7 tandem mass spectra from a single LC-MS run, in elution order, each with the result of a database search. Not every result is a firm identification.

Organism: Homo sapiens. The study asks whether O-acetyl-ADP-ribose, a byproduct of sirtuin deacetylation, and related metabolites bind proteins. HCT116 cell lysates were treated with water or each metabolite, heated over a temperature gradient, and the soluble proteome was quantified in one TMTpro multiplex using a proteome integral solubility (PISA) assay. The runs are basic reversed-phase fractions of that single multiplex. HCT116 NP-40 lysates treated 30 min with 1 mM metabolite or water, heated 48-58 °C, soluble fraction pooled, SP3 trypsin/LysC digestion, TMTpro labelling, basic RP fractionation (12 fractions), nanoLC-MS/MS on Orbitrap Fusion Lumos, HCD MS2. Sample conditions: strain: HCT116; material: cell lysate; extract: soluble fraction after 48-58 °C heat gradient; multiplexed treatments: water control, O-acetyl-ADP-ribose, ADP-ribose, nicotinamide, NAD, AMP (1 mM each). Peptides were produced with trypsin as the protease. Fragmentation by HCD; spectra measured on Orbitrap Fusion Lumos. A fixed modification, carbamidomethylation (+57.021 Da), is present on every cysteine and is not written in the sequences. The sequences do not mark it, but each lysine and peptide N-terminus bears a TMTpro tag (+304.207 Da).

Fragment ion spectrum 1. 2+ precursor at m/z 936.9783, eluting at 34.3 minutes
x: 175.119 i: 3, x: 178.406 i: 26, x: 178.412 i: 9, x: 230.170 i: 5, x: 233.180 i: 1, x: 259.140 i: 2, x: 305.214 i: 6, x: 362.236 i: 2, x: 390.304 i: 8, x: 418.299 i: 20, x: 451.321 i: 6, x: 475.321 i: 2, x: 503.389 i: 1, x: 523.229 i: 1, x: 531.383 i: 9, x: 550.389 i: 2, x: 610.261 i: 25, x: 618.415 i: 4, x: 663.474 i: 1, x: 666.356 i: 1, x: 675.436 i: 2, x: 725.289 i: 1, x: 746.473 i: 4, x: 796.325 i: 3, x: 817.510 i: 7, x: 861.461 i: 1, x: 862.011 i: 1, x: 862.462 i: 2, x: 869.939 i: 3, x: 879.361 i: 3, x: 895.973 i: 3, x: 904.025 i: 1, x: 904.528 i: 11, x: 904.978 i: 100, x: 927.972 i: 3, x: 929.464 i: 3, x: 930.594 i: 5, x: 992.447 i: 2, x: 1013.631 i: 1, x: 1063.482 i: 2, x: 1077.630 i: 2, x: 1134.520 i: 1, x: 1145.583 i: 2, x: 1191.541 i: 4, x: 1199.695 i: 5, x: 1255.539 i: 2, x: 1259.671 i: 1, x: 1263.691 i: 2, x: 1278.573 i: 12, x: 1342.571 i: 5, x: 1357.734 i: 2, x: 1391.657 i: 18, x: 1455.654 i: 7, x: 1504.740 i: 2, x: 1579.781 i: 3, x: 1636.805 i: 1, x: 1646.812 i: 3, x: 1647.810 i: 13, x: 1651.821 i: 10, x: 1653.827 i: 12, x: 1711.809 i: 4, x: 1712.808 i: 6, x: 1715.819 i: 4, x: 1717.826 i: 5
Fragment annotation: 175.119 = y1 +R, 523.229 = y4 +SCT, 610.261 = y5 +S, 725.289 = y6 +D, 796.325 = y7 +A, 1255.539 = y12, 1342.571 = y13 +S, 1455.654 = y14 +I, 418.299 = b1 +I, 531.383 = b2 +I, 618.415 = b3 +S, 675.436 = b4 +G, 746.473 = b5 +A, 817.510 = b6 +A, 930.594 = b7 +L, 1077.630 = b8 +M[Oxidation], 1263.691 = b10 +AD, 259.140 = y2-NH3, 879.361 = y8-CH4SO, 992.447 = y9-CH4SO, 1063.482 = y10-CH4SO, 1134.520 = y11-CH4SO, 1191.541 = y12-CH4SO, 1278.573 = y13-CH4SO, 1391.657 = y14-CH4SO, 1013.631 = b8-CH4SO, 1199.695 = b10-CH4SO, 1579.781 = b13-H2O, 390.304 = a1, 503.389 = a2, 904.978 = prec-CH4SO²⁺, 927.972 = prec-H2O²⁺, 305.214 = intact tag
Putative IDs:
  IISGAALM[Oxidation]ADSSCTR (confidence 0.99)
Modified residues: oxidation on M8 | Bond coverage: 12 of 14 | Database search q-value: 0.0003 | Specificity: one end was not made by the enzyme

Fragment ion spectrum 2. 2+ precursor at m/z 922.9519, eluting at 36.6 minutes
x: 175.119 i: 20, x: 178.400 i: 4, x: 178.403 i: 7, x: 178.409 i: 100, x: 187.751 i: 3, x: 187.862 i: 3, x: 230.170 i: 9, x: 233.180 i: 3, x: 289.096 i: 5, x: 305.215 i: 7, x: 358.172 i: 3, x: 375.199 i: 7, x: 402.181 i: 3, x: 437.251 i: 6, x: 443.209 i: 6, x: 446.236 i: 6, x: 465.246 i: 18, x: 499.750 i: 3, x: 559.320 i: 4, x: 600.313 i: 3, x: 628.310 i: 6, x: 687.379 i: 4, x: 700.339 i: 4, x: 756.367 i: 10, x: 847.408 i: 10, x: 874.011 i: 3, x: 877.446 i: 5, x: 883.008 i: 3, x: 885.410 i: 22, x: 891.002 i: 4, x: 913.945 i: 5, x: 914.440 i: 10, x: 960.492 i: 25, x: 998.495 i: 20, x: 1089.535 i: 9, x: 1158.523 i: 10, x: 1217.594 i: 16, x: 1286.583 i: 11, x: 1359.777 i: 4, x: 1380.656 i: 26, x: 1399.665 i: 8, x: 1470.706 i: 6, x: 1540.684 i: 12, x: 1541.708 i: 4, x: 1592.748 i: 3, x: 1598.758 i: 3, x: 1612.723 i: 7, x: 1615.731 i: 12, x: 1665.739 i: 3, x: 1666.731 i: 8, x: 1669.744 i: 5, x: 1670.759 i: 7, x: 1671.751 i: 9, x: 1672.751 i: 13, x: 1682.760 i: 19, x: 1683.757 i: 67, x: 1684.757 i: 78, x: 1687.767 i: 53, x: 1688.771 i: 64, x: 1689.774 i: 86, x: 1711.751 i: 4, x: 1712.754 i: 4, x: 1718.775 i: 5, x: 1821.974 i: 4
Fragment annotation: 175.119 = y1 +R, 375.199 = y3 +AE, 446.236 = y4 +A, 559.320 = y5 +L, 687.379 = y6 +Q, 847.408 = y7 +C, 960.492 = y8 +L, 1089.535 = y9 +E, 1217.594 = y10 +Q, 1380.656 = y11 +Y, 465.246 = b1 +C, 628.310 = b2 +Y, 756.367 = b3 +Q, 885.410 = b4 +E, 998.495 = b5 +L, 1158.523 = b6 +C, 1286.583 = b7 +Q, 1399.665 = b8 +L, 1470.706 = b9 +A, 358.172 = y3-NH3, 437.251 = a1, 600.313 = a2, 913.945 = prec-H2O²⁺, 914.440 = prec-NH3²⁺, 402.181 = internal LCQ, 305.215 = intact tag
Putative IDs:
  CYQELCQLAAER (confidence 0.99)
Modified residues: only the fixed ones | Bond coverage: 10 of 11 | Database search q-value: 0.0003 | Specificity: one end was not made by the enzyme

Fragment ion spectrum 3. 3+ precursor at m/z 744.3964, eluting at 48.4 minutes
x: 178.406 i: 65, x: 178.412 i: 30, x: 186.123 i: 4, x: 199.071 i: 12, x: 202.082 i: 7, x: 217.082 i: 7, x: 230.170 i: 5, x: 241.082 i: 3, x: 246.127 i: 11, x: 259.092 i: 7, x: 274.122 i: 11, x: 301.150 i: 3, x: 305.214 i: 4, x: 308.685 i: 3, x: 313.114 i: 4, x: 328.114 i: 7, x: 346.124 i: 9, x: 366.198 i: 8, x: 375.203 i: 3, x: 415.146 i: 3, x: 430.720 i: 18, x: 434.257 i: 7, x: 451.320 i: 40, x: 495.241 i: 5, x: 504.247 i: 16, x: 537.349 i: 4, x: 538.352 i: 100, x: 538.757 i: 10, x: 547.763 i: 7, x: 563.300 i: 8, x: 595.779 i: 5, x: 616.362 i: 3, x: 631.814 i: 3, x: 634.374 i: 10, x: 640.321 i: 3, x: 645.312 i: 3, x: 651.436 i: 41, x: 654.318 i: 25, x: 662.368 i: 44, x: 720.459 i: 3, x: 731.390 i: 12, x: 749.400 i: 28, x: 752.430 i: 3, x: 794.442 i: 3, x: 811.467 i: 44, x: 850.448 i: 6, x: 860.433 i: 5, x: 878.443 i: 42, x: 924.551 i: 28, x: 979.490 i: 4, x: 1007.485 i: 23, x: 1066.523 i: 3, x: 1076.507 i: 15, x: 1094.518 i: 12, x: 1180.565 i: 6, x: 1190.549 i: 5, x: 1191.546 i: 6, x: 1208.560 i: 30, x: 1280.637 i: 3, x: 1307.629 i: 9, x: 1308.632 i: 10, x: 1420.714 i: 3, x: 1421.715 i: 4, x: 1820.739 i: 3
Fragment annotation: 451.320 = y1 +K, 538.352 = y2 +S, 651.436 = y3 +L, 811.467 = y4 +C, 924.551 = y5 +L, 434.257 = b1 +E, 563.300 = b2 +T[Formyl], 662.368 = b3 +V, 749.400 = b4 +S, 878.443 = b5 +E, 1007.485 = b6 +E, 1094.518 = b7 +S, 1208.560 = b8 +N, 1307.629 = b9 +V, 1420.714 = b10 +L, 794.442 = y4-NH3, 731.390 = b4-H2O, 860.433 = b5-H2O, 1076.507 = b7-H2O, 1190.549 = b8-H2O, 634.374 = a3, 850.448 = a5, 979.490 = a6, 1066.523 = a7, 1180.565 = a8, 199.071 = internal SE-H2O, 202.082 = internal SN, 217.082 = internal SE, 241.082 = internal EE-H2O, 246.127 = internal LC-CO, 259.092 = internal EE, 274.122 = internal LC, 301.150 = internal SNV, 328.114 = internal SEE-H2O, 346.124 = internal SEE, 305.214 = intact tag, 1191.546 = b8-H2O M+1, 1308.632 = b9 M+1, 1421.715 = b10 M+1
Putative IDs:
  ET[Formyl]VSEESNVLCLSK (confidence 0.75)
  ETVS[Formyl]EESNVLCLSK (confidence 0.15)

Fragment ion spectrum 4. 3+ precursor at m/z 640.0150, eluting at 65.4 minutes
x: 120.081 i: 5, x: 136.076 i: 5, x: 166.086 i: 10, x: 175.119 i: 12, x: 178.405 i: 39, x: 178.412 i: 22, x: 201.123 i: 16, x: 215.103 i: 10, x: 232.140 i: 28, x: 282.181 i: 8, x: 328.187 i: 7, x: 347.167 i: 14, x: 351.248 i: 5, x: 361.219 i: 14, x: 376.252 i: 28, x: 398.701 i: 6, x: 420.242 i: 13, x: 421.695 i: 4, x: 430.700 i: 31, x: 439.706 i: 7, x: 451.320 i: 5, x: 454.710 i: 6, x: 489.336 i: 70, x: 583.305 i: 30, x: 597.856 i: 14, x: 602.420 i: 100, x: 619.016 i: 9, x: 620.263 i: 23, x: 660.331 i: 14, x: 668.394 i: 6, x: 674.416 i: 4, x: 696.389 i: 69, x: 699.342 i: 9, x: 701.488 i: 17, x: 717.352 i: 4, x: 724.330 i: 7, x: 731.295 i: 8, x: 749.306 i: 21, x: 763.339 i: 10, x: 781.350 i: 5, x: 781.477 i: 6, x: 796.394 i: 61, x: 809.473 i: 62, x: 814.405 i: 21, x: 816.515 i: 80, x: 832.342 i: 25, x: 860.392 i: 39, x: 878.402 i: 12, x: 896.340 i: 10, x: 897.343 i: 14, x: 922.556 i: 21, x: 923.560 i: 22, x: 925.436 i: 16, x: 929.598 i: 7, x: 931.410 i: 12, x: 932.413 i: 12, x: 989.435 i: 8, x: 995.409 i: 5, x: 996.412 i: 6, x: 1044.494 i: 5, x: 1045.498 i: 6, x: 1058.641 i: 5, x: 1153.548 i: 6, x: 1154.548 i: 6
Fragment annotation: none
Putative IDs: none found

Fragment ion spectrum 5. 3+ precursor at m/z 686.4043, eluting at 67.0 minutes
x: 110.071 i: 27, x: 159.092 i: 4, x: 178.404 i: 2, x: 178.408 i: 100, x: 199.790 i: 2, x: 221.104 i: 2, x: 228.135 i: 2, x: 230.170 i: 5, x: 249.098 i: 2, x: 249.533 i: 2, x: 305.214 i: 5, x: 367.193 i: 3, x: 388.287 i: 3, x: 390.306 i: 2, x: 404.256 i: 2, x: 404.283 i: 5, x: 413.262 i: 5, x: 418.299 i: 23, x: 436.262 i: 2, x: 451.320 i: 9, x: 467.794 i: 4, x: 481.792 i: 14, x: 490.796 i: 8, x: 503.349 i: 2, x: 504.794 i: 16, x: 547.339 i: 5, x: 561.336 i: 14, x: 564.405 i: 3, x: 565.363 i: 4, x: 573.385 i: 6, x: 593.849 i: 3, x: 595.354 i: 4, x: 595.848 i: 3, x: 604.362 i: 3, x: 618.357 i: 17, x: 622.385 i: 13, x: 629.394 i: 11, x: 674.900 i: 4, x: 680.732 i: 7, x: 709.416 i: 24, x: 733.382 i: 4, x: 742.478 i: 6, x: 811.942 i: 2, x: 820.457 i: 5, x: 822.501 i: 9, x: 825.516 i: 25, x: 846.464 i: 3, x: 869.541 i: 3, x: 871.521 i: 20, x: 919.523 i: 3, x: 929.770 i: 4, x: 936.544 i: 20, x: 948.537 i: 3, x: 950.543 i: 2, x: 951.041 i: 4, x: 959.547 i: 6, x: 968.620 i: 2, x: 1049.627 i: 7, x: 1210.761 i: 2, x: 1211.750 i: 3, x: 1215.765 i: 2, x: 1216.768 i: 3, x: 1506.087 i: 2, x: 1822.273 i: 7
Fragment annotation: 451.320 = y1 +K, 565.363 = y2 +N, 622.385 = y3 +G, 709.416 = y4 +S, 822.501 = y5 +L, 936.544 = y6 +N, 1049.627 = y7 +L, 593.849 = y8²⁺ +H, 820.457 = y12²⁺, 418.299 = b1 +L, 629.394 = b3 +PN, 742.478 = b4 +L, 871.521 = b5 +T[Formyl], 504.794 = b6²⁺ +H, 561.336 = b7²⁺ +L, 618.357 = b8²⁺ +N, 674.900 = b9²⁺ +L, 919.523 = y6-NH3, 811.942 = y12-NH3²⁺, 390.306 = a1, 680.732 = prec-NH3³⁺, 228.135 = internal NL, 110.071 = H immonium, 305.214 = intact tag
Putative IDs:
  LPNLT[Formyl]HLNLSGNK (confidence 0.90)
Modified residues: formylation on T5 | Bond coverage: 11 of 12 | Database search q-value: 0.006

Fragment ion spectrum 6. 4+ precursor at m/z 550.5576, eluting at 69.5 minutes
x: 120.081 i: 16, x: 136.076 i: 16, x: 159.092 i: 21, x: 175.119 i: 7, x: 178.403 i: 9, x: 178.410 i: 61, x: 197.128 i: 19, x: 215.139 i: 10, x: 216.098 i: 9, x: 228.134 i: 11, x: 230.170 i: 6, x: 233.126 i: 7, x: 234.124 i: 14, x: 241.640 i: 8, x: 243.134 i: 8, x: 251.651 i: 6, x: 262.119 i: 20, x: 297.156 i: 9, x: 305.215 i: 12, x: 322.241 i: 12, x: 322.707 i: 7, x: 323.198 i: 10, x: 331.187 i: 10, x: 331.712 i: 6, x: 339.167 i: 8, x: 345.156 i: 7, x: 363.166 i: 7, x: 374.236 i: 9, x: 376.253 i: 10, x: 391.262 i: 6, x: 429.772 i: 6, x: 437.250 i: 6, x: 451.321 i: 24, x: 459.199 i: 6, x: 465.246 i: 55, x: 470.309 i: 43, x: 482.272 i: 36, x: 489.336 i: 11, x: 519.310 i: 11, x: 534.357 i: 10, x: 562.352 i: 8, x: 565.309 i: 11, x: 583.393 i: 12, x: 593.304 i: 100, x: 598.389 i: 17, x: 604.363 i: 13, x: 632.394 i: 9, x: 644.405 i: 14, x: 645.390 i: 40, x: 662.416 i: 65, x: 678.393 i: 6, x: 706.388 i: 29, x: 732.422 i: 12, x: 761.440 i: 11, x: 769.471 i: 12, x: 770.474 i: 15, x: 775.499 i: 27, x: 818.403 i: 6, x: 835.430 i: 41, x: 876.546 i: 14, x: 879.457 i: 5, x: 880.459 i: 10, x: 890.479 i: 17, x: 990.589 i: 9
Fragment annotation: 451.321 = y1 +K, 534.357 = y2 +T[Dehydrated], 662.416 = y3 +Q, 331.712 = y3²⁺, 775.499 = y4 +L, 876.546 = y5 +T, 990.589 = y6 +N, 465.246 = b1 +C, 593.304 = b2 +Q, 706.388 = b3 +L, 835.430 = b4 +E, 644.405 = y3-H2O, 645.390 = y3-NH3, 322.707 = y3-H2O²⁺, 323.198 = y3-NH3²⁺, 429.772 = y5-H2O²⁺, 818.403 = b4-NH3, 437.250 = a1, 565.309 = a2, 678.393 = a3, 197.128 = internal TL-H2O, 215.139 = internal TL, 216.098 = internal NT, 228.134 = internal IN, 234.124 = internal NF-CO, 243.134 = internal LE, 262.119 = internal NF, 345.156 = internal FNT-H2O, 363.166 = internal FNT, 120.081 = F immonium, 305.215 = intact tag
Putative IDs:
  CQLEINFNTLQT[Dehydrated]K (confidence 0.90)
Modified residues: dehydration on T12 | Bond coverage: 10 of 12 | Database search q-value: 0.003

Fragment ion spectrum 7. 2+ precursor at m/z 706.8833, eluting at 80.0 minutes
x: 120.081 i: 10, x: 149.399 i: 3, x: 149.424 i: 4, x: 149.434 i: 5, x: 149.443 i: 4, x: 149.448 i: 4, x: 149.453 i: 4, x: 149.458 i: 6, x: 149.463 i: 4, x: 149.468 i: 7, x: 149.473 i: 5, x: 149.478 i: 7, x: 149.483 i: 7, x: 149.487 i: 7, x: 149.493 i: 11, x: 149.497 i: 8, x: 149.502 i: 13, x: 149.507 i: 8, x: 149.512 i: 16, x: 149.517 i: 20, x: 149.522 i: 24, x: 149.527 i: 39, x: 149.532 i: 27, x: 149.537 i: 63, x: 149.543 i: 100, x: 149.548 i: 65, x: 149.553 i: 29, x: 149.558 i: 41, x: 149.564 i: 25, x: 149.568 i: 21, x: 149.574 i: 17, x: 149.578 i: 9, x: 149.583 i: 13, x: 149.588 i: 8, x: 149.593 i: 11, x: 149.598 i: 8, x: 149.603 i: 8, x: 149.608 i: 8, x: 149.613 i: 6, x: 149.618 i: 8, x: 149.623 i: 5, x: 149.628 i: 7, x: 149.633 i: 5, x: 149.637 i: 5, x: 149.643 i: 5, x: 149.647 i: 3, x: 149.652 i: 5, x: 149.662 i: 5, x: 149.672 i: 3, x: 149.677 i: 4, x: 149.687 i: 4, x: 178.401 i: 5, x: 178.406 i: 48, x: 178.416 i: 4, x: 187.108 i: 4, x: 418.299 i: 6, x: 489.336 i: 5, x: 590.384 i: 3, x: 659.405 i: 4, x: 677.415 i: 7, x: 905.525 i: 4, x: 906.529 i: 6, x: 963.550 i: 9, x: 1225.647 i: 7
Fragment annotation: 418.299 = b1 +I, 489.336 = b2 +A, 590.384 = b3 +T, 677.415 = b4 +S, 905.525 = b6 +LD, 659.405 = b4-H2O, 120.081 = F immonium
Putative IDs:
  IATSLDGFDVA (confidence 0.45)